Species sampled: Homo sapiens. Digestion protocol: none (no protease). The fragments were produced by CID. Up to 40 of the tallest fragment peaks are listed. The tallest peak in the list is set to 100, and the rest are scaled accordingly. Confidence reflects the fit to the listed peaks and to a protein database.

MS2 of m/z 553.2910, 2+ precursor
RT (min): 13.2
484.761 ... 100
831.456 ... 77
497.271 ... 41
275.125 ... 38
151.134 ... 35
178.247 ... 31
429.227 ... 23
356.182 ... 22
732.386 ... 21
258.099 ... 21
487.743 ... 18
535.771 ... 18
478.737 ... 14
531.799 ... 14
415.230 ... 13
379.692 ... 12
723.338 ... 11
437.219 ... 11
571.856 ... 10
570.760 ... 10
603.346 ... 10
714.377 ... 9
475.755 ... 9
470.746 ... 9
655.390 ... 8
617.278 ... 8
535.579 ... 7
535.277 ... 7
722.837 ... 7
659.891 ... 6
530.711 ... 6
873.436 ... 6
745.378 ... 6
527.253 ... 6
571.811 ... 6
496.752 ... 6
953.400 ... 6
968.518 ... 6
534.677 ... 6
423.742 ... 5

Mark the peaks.
y_6 = 603.346; y_7 +E = 732.386; y_8 +V = 831.456; y_9 +H = 968.518; y_9^2 = 484.761; b_2 +HH = 275.125; b_5 +VEN = 617.278; b_6 +K = 745.378; b_8 +GA = 873.436; b_8^2 = 437.219; b_9^2 +T = 487.743; y_7-18 = 714.377; y_9-18^2 = 475.755; b_3-18 = 356.182; b_9-18^2 = 478.737

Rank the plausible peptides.
HHVENKGATL - 99%

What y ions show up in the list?
y6, y7, y8 and y9.